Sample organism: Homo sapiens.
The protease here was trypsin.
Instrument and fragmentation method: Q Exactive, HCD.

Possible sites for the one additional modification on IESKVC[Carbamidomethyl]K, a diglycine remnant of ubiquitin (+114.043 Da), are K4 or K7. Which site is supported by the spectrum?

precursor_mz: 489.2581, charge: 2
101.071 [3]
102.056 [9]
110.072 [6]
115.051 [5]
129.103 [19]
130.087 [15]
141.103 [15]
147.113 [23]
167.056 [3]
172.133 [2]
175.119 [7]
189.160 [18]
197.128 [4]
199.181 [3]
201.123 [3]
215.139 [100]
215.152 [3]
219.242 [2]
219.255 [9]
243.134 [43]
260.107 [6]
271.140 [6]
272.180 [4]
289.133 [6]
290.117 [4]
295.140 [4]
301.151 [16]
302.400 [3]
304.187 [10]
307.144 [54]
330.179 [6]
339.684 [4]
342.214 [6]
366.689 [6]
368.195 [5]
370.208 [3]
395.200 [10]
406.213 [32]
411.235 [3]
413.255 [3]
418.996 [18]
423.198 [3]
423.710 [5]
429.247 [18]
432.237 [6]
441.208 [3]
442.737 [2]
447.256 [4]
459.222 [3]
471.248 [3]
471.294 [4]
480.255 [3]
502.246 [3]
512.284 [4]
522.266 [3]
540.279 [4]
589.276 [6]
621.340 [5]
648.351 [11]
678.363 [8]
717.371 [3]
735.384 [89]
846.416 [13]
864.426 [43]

K4 is the site: IESK[GG]VC[Carbamidomethyl]K. The modification must be on K4, not on K7, to fit y1 at 147.113, y2 at 307.144 and y3 at 406.213.

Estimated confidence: 99%
Annotated peaks:
E immonium	102.056
y1-H2O	129.103
y1-NH3	130.087
y1	147.113
a2	215.139
b2	243.134
internal-VC[Carbamidomethyl]	260.107
y2-H2O	289.133
y2-NH3	290.117
y2	307.144
internal-SK[GG]	330.179
internal-K[GG]V	342.214
y5²⁺	368.195
y3	406.213
internal-SK[GG]V-H2O	411.235
y6-H2O²⁺	423.710
internal-SK[GG]V	429.247
internal-ESK[GG]-H2O	441.208
internal-ESK[GG]	459.222
precursor-H2O²⁺	480.255
internal-K[GG]VC[Carbamidomethyl]	502.246
internal-SK[GG]VC[Carbamidomethyl]	589.276
y4	648.351
y5-H2O	717.371
y5	735.384
y6-H2O	846.416
y6	864.426